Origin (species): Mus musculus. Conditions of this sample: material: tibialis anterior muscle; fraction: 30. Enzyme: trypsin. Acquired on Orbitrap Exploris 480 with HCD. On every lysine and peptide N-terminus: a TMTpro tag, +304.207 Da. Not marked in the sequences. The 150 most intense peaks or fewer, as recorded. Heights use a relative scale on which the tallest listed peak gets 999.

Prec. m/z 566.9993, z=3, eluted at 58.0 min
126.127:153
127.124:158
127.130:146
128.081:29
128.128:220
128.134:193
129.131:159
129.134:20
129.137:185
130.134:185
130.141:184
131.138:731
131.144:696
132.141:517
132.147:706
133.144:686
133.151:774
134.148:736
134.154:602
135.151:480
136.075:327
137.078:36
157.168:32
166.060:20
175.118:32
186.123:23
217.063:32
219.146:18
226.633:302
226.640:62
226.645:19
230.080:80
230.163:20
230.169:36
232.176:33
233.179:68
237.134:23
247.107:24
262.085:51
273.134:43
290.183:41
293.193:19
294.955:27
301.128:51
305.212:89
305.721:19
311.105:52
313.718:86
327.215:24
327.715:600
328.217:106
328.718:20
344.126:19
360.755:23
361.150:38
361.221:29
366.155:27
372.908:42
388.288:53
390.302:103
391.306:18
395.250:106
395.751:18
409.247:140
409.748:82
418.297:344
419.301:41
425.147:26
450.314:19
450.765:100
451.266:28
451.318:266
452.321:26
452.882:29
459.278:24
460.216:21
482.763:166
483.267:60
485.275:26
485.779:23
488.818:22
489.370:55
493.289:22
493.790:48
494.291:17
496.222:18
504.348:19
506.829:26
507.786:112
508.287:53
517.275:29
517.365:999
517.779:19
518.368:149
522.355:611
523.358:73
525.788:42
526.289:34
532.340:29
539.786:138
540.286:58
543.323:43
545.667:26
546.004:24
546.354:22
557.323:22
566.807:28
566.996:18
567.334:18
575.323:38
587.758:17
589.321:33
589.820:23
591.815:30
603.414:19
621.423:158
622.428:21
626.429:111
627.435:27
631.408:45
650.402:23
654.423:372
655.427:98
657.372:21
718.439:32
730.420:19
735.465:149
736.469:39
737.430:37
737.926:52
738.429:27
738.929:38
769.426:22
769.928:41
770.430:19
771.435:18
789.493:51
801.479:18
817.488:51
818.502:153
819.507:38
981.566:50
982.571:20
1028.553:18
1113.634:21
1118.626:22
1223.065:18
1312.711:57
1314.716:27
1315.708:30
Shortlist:
- LVHYM[+15.9949]NVAK (prob. 99%)
Modifications: oxidation on M5; Formula: C65[13C]14H129N15[15N]4O19S; Theoretical neutral mass: 1697.9784 Da; Intensity explained: 83%; Protein: Nebulin (Neb, A0A571BF58); Observed mass: 1697.976 Da
Fragment annotation: 517.365 (b2), 133.151 (reporter ion), 134.148 (reporter ion), 131.138 (reporter ion), 132.147 (reporter ion), 131.144 (reporter ion), 133.144 (reporter ion), 522.355 (y2), 134.154 (reporter ion), 327.715 (b3(2+)), 132.141 (reporter ion), 135.151 (reporter ion), 654.423 (b3), 418.297 (b1), 136.075 (immonium Y), 451.318 (y1), 128.128 (reporter ion), 128.134 (reporter ion), 129.137 (reporter ion), 130.134 (reporter ion), 130.141 (reporter ion), 482.763 (b5(2+)), 129.131 (reporter ion), 127.124 (reporter ion), 621.423 (y3), 126.127 (reporter ion), 818.502 (y5-64), 735.465 (y4), 518.368 (b2+i), 127.130 (reporter ion), 409.247 (b4(2+)), 539.786 (b6(2+)), 626.429 (a3), 328.217 (b3(2+)+i), 390.302 (a1), 655.427 (b3+i), 305.212 (tag ion), 409.748 (b4(2+)+i), 523.358 (y2+i), 483.267 (b5(2+)+i), 540.286 (b6(2+)+i), 489.370 (a2), 311.105 (internal-YM[+15.9949]), 789.493 (a4), 262.085 (internal-M[+15.9949]N), 301.128 (internal-HY), 817.488 (b4), 981.566 (y6-64), 273.134 (internal-HY-28), 419.301 (b1+i), 736.469 (y4+i), 819.507 (y5-64+i), 361.150 (internal-M[+15.9949]NV), 137.078 (immonium Y+i), 589.321 (b7(2+)), 718.439 (y4-17), 591.815 (y7(2+)), 627.435 (a3+i), 545.667 (parent-64(3+)), 452.321 (y1+i), 425.147 (internal-YM[+15.9949]N), 546.004 (parent-64(3+)+i), 237.134 (internal-VH), 589.820 (b7(2+)+i), 1118.626 (y7-64), 1113.634 (b7-64), 622.428 (y3+i), 328.718 (b3(2+)+2i), 129.134 (reporter ion), 982.571 (y6-64+i), 504.348 (y2-18), 603.414 (y3-18), 566.996 (parent(3+)), 391.306 (a1+i), 567.334 (parent(3+)+i)